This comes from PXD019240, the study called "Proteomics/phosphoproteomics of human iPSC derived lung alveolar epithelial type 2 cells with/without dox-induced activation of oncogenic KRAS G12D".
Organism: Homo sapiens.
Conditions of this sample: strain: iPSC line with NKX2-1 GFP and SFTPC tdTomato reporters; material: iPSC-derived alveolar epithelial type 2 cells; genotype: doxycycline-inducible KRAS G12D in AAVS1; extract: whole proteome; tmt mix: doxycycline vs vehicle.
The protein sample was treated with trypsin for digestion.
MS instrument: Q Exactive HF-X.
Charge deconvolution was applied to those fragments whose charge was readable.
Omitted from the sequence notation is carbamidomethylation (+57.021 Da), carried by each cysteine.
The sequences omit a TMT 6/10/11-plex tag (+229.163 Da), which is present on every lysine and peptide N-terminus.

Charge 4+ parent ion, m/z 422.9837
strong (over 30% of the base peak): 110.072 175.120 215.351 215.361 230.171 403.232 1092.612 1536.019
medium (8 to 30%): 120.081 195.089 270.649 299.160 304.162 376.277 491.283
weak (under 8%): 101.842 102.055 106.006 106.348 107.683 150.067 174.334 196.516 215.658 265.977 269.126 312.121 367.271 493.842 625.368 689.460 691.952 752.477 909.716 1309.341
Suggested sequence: FNEKDGHVER
Estimated confidence: 99%
Also possible: nothing close
Mods: only the fixed ones
Elemental formula: C68[13C]8H119N19[15N]2O22
Cleavages seen: 6 of 9
From protein: ADP-ribose pyrophosphatase, mitochondrial (NUDT9, Q9BW91)
Location: 124-133
Species: Homo sapiens
Ion assignments: 175.120 y1, 304.162 y2, 403.232 y3, 270.649 y4^2, 299.160 y5^2, 491.283 b2, 1092.612 b5, 195.089 internal-GH, 102.055 imm(E), 110.072 imm(H), 120.081 imm(F), 230.171 cleaved tag